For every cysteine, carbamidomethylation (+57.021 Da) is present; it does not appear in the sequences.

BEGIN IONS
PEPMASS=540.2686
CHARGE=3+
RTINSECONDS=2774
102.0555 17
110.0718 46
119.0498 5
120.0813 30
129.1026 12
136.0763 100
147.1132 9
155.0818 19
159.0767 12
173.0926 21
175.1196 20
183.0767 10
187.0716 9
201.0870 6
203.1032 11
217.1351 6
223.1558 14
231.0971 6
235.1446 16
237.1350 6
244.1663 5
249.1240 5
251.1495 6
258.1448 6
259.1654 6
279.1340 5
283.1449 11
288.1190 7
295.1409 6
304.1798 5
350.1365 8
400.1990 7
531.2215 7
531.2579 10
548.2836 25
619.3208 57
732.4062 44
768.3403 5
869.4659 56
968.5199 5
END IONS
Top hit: EATGEYVHIAPFER - 99%
Mods: none | Precursor mass error: +3.2 ppm | Matched intensity: 77% | Cleavages seen: 6 of 13 | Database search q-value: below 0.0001 | Protein match: Uncharacterized protein (TPHV1_300019, A0A0B7GV27) | Position in protein: 158-171 | Neutral mass: 1617.784 Da
What each peak is: a1 102.0555; immonium H 110.0718; immonium F 120.0813; immonium Y 136.0763; int. TG 159.0767; a2 173.0926; y1 175.1196; b2-H2O 183.0767; int. GE 187.0716; b2 201.0870; int. HI-CO 223.1558; int. VH 237.1350; int. HI 251.1495; int. TGE 288.1190; int. GEY 350.1365; int. YVH 400.1990; y4-NH3 531.2579; y4 548.2836; y5 619.3208; y6 732.4062; y7 869.4659

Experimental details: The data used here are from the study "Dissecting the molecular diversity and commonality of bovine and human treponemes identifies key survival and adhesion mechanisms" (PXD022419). The sample: material: cell pellet. The digestion used trypsin. Acquired on Q Exactive.